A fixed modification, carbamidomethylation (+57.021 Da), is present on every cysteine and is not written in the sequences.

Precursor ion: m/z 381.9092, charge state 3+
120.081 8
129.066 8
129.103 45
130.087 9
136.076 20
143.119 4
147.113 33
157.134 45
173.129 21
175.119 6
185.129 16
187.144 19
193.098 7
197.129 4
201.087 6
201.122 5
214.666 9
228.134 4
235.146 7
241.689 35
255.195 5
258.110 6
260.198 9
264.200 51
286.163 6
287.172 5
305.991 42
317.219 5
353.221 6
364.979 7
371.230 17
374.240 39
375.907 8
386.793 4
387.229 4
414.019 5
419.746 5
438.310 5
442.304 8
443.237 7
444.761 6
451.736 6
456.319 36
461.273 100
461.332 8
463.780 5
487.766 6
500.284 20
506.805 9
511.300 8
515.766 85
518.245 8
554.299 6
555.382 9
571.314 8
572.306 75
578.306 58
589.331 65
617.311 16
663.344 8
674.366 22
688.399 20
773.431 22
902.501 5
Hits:
  IKTIVQSGGIK, 99%
Elemental formula: C51H94N14O15 | Monoisotopic mass: 1142.7023 Da | Explained intensity: 41% | Bond coverage: 7 of 10 | Source protein: Rap1 GTPase-GDP dissociation stimulator 1 (RAP1GDS1, P52306) | Location: 483-493 | Protein's organism: Homo sapiens
Peaks accounted for: 461.27 = y5; 572.31 = y6-17; 589.33 = y6; 129.10 = y1-18; 374.24 = y4; 456.32 = b4; 147.11 = y1; 688.40 = y7; 555.38 = b5; 130.09 = y1-17; 260.20 = y2; 442.30 = internal KTIV; 375.91 = precursor-18^3+; 286.16 = y6-18^2+; 317.22 = y3; 438.31 = b4-18; 228.13 = internal GGI

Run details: The sample was prepared from Homo sapiens. Fragmentation | HCD.